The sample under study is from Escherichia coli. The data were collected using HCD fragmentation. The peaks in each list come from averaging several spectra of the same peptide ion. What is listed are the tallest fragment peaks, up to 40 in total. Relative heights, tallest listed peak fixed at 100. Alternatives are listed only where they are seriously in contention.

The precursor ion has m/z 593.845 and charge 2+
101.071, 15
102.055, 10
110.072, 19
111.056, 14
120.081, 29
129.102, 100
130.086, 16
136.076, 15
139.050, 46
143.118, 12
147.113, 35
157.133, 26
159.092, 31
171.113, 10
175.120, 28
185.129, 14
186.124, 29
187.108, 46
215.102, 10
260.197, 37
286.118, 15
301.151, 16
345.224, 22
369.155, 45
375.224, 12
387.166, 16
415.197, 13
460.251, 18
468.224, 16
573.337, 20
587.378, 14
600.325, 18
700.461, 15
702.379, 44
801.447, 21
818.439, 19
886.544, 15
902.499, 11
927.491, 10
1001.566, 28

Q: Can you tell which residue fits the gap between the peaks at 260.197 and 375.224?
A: The spacing comes out at 115.027. That corresponds to aspartate (D), residue mass 115.027.

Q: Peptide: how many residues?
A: Number of residues: 10.

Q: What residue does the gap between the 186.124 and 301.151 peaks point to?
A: Delta = 115.027; match: aspartate (D) (residue mass 115.027).

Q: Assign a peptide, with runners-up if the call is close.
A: GKDWIIVDIK - 99%

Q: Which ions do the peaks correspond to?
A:
y1: 147.113
y2: 260.197
y3: 375.224
y5: 587.378
y6: 700.461
y7: 886.544
y8: 1001.566
b2: 186.124
b3: 301.151
b8: 927.491
y1-H2O: 129.102
y1-NH3: 130.086
internal-DWI: 415.197
immonium W: 159.092

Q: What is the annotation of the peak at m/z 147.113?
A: The ion observed at m/z 147.113 is y1. It represents the last residue (K), charge 1+.

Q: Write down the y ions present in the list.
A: y1, y2, y3, y5, y6, y7 and y8.